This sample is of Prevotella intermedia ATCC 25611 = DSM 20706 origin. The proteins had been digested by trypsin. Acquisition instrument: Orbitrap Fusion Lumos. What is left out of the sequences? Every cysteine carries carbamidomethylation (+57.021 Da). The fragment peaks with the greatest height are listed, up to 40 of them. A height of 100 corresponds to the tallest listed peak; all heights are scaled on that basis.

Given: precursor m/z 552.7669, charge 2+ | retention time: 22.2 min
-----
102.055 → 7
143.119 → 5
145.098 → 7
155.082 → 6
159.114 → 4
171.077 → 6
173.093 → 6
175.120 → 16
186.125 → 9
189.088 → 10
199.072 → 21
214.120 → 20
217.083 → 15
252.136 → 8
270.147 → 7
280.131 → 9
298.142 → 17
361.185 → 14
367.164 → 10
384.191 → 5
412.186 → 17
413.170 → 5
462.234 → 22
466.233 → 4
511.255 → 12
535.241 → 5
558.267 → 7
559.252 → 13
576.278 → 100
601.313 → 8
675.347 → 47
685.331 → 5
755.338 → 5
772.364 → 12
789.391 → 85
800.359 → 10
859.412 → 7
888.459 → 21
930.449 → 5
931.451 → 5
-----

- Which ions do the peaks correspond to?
  y1 +R: 175.120
y3 +GE: 361.185
y4 +T: 462.234
y5 +N: 576.278
y6 +V: 675.347
y7 +N: 789.391
y8 +V: 888.459
b2 +ES: 217.083
y5-H2O: 558.267
y5-NH3: 559.252
y5-NH3²⁺: 280.131
y7-NH3: 772.364
b2-H2O: 199.072
b3-H2O: 298.142
b4-H2O: 412.186
b4-NH3: 413.170
b5-H2O: 511.255
a1: 102.055
a2: 189.088
internal VN-CO: 186.125
internal VN: 214.120

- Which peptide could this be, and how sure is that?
  ESVNVNTGER (confidence 99%)

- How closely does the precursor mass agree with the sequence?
  The expected m/z is 552.7676, making the error -1.3 ppm.

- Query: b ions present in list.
  b2.

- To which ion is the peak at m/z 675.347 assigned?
  The identity of the m/z 675.347 peak is y6: the last 6 residues (VNTGER), charge 1+.

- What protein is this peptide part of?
  DNA-binding protein (CTM46_10775, A0A2D3LN30), residues 62 to 71; the same sequence is also encoded elsewhere (other genes: 13).